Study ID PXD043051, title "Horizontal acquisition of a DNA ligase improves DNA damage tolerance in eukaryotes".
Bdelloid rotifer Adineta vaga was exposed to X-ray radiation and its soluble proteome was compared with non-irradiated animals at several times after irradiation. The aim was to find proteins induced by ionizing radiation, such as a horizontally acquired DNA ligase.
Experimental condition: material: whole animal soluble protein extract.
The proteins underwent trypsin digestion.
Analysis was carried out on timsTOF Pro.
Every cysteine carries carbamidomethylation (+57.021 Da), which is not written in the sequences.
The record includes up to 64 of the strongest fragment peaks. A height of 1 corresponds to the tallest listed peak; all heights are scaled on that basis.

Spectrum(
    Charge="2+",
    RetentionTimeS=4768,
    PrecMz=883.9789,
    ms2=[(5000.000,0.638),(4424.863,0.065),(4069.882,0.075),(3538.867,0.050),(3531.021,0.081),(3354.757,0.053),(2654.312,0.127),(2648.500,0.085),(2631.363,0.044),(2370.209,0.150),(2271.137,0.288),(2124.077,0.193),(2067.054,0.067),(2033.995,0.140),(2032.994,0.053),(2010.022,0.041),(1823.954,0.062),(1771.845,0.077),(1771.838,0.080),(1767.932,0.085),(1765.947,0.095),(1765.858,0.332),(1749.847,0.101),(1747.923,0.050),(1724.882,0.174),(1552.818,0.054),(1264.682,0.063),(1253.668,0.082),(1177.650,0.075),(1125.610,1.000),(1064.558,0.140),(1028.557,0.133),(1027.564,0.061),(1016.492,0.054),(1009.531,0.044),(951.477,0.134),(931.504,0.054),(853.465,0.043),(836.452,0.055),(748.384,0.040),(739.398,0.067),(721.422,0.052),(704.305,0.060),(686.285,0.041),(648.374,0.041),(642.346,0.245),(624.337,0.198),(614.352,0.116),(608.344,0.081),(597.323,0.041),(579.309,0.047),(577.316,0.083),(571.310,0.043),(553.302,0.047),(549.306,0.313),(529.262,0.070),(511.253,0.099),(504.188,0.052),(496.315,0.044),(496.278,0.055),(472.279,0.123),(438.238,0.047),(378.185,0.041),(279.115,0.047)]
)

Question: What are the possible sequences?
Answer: {"TLIGEGAPPPWVPFGTK": 0.99}

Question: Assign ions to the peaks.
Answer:
496.278 b5-H2O
549.306 y5
553.302 b6-H2O
571.310 b6
577.316 internal PPPWV
614.352 a7
624.337 b7-H2O
642.346 b7
648.374 y6
739.398 b8
836.452 b9
931.504 y8
1028.557 y9
1125.610 y10
1253.668 y12
1552.818 y15

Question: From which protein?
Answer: Tudor domain-containing protein (JYZ213_LOCUS43982, A0A815TSP0, Adineta steineri), residues 110 to 126; number of other genes with the same peptide: 4.

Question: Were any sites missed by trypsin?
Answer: No missed sites.